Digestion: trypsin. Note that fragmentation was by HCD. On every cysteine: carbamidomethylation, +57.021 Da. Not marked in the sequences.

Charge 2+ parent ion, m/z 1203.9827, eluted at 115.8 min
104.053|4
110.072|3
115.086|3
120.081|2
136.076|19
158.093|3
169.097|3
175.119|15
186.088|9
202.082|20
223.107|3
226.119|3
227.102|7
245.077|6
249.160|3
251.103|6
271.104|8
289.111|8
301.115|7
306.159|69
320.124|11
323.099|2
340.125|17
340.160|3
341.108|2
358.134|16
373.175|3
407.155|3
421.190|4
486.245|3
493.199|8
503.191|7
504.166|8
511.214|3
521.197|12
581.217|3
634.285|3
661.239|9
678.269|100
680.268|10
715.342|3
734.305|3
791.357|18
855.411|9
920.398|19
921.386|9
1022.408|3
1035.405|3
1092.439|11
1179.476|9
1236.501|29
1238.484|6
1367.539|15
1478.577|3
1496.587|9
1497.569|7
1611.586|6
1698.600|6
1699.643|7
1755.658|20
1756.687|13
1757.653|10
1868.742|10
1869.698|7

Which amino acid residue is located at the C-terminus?
R = arginine.

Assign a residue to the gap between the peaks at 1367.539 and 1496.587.
Taking the difference yields 129.048, in agreement with glutamate (E), residue mass 129.043.

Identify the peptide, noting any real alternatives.
SNSSYLGSDEMGSGDELPCDMR
Conf.: 0.99

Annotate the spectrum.
104.053 imm. M, 136.076 imm. Y, 158.093 y_1-NH3, 175.119 y_1, 202.082 b_2, 223.107 SY-CO internal, 245.077 DE internal, 251.103 SY internal, 271.104 b_3-H2O, 289.111 b_3, 306.159 y_2, 358.134 b_4-H2O, 421.190 y_3, 521.197 b_5-H2O, 581.217 y_4, 634.285 b_6-H2O, 661.239 y_5-NH3, 678.269 y_5, 791.357 y_6, 920.398 y_7, 1022.408 b_10-H2O, 1092.439 y_9, 1179.476 y_10, 1236.501 y_11, 1367.539 y_12, 1478.577 y_13-H2O, 1496.587 y_13, 1611.586 y_14, 1755.658 y_16, 1868.742 y_17

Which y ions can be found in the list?
y1, y2, y3, y4, y5, y6, y7, y9, y10, y11, y12, y13, y14, y16 and y17.

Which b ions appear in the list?
b2 and b3.

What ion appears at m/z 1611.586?
The signal at m/z 1611.586 is annotated y_14: the last 14 residues (DEMGSGDELPCDMR), charge 1+.